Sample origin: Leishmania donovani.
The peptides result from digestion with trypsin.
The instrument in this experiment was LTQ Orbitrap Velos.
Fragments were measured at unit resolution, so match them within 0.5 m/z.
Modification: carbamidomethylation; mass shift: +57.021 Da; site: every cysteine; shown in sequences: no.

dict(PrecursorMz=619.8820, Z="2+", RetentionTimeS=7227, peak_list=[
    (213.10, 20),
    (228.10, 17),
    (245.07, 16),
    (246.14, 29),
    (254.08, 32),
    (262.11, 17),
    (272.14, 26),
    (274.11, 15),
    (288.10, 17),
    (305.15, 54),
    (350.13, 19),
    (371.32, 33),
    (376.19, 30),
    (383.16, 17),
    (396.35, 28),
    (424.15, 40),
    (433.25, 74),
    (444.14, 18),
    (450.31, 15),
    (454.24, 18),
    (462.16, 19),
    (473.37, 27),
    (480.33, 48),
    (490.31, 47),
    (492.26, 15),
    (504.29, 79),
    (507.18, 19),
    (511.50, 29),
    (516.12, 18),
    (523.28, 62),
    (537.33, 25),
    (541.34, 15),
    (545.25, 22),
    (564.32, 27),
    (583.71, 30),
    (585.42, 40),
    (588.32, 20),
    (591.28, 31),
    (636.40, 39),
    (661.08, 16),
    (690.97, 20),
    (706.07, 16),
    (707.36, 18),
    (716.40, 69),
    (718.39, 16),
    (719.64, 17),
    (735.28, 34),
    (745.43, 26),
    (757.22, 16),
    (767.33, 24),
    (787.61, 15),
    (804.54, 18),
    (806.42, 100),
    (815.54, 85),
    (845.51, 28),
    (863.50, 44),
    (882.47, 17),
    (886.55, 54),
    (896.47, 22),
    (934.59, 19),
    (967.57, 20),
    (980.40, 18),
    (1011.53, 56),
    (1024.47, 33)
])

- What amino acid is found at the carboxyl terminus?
  Lysine (K)

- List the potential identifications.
  VGPVAVLVAGASAK (confident, 99%)

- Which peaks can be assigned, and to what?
  y(3)+ = 305.15, y(4)+ = 376.19, y(5)+ = 433.25, y(6)+ = 504.29, y(8)+ = 716.40, y(9)+ = 815.54, y(10)+ = 886.55, b(3)+ = 254.08, b(5)+ = 424.15, b(6)+ = 523.28, b(7)+ = 636.40, b(9)+ = 806.42, b(10)+ = 863.50, b(11)+ = 934.59, y(3)-NH3+ = 288.10, y(11)-H2O+ = 967.57, b(10)-H2O+ = 845.51

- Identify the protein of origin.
  Electron transfer flavoprotein subunit alpha (CGC20_13495, A0A504WXC4), residues 37 to 50 (not unique: other genes encoding it, 1).

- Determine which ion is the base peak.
  The peak at m/z 806.42 belongs to b(9)+, i.e. the first 9 residues (VGPVAVLVA), charge 1+.